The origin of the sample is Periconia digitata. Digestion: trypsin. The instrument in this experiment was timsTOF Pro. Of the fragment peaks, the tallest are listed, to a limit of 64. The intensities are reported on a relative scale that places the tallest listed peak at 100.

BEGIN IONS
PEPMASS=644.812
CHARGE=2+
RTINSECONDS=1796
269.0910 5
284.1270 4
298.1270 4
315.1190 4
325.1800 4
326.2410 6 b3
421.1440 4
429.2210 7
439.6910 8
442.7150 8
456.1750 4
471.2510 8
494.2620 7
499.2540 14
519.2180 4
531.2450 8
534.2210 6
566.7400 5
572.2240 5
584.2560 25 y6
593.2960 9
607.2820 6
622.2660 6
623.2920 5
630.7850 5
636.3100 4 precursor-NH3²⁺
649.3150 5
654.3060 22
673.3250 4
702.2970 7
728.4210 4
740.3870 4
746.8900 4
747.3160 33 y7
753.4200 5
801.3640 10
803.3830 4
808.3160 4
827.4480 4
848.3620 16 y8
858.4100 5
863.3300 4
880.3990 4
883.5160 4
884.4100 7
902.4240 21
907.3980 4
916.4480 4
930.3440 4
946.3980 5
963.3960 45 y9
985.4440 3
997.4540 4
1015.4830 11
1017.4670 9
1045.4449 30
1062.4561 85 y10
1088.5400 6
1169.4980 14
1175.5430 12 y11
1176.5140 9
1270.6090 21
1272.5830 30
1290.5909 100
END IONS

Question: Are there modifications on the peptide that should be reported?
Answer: Modifications to report: none.

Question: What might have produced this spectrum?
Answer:
1. IIVDTYGGWGAH (confident)

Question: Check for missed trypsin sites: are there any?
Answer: None.

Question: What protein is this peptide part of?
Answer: S-adenosylmethionine synthase (PDIGIT_LOCUS8269, A0A9W4UFV8), residues 262 to 273.

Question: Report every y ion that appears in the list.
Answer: y6, y7, y8, y9, y10 and y11.